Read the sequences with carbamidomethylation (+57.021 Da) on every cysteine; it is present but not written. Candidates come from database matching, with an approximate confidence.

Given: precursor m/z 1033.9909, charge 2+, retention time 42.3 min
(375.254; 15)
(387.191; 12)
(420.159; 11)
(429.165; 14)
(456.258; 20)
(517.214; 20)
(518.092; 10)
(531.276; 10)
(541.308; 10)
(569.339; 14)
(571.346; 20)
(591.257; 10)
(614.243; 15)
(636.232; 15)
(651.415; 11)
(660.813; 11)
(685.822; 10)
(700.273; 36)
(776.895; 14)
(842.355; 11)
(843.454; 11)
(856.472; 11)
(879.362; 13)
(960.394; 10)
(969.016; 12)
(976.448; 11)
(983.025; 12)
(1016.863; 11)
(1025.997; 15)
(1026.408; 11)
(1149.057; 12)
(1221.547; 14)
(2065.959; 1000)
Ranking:
1. PDTDSPSPIGDFPGDLPSPR [60%]
Neutral mass: 2065.967 Da
Explained peaks: 429.17 b4+; 456.26 y4+; 569.34 y5+; 700.27 b7+; 976.45 y19-H2O++

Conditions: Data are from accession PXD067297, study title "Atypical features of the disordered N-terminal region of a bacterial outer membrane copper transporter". Sample from Caulobacter vibrioides NA1000. Cleaved with trypsin. The measurements were made on timsTOF Pro.